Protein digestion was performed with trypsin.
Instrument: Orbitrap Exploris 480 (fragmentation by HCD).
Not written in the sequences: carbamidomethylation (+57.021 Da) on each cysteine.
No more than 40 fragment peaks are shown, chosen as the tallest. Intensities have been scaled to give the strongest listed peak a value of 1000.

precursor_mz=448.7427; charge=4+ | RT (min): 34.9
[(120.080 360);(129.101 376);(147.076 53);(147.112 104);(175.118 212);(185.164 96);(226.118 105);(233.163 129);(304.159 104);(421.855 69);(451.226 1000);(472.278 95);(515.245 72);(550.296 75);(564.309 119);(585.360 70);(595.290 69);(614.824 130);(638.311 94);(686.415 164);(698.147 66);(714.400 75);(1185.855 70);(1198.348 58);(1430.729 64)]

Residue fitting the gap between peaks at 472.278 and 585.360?
They sit 113.082 apart, and that matches leucine or isoleucine (L/I) (residue mass 113.084).

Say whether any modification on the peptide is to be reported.
No, none.

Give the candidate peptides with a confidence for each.
KLTELEKEQEIFER, near certain, 99%

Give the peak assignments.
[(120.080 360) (imm(F));(129.101 376) (unassigned);(147.076 53) (unassigned);(147.112 104) (unassigned);(175.118 212) (y1);(185.164 96) (unassigned);(226.118 105) (y3^2);(233.163 129) (unassigned);(304.159 104) (y2);(421.855 69) (unassigned);(451.226 1000) (y3);(472.278 95) (b4);(515.245 72) (EKEQ internal);(550.296 75) (b9^2);(564.309 119) (y4);(585.360 70) (b5);(595.290 69) (y9-H2O^2);(614.824 130) (b10^2);(638.311 94) (unassigned);(686.415 164) (unassigned);(698.147 66) (unassigned);(714.400 75) (b6);(1185.855 70) (unassigned);(1198.348 58) (unassigned);(1430.729 64) (unassigned)]

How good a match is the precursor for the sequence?
Calculated m/z: 448.7426; error: +0.1 ppm.

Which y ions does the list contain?
y1, y2, y3 and y4.

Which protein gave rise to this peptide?
RNA polymerase-associated protein RTF1 homolog (rtfo-1, G5EBY0), residues 93 to 106.